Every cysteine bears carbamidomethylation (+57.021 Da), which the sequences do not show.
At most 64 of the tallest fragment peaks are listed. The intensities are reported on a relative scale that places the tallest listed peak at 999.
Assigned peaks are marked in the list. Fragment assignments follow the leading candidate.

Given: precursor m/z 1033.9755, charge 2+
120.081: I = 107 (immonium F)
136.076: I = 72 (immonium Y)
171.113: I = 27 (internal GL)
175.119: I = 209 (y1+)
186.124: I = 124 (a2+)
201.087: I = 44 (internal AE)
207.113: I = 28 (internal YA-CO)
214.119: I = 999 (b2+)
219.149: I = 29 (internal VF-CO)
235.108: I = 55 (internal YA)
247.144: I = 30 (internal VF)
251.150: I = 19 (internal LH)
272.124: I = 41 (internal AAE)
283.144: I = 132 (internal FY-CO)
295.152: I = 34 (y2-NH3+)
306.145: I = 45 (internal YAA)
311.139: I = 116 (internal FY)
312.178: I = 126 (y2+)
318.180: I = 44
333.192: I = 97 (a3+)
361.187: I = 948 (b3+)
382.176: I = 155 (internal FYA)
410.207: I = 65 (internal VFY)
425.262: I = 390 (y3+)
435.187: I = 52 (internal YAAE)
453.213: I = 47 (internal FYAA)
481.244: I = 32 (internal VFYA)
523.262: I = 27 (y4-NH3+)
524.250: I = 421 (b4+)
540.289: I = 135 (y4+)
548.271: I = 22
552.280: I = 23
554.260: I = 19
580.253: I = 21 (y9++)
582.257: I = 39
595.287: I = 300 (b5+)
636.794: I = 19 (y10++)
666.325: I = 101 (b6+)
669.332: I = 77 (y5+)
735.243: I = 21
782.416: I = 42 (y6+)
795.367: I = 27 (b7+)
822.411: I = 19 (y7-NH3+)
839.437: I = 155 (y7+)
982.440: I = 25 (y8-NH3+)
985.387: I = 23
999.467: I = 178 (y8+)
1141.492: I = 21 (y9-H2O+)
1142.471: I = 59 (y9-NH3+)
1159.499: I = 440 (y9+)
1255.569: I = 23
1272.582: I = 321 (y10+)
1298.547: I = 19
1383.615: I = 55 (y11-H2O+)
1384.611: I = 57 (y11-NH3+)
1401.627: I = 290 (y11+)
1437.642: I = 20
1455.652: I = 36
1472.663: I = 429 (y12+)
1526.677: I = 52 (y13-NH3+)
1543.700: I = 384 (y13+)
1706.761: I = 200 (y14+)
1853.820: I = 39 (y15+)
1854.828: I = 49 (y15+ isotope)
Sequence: (+43.01)-AVFYAAEICCGLEDLHR
Certainty: high
Modified residues: carbamylation on the N-terminus | Elemental formula: C89H135N25O28S2 | Calculated mass: 2065.9350 Da | Matched intensity: 97% | Backbone bonds with an ion: 15 of 16 | Species: Homo sapiens | Observed mass: 2065.936 Da

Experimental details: The sample analysed here came from Homo sapiens. Experimental condition: clinical group: histologically normal; time: adult; material: CD4+ T cells; extract: basic reversed-phase peptide fractionation; method: basic reversed-phase fractionation, LTQ Orbitrap Elite; fraction: 23. The protein sample was treated with trypsin for digestion. Note that fragmentation was by HCD.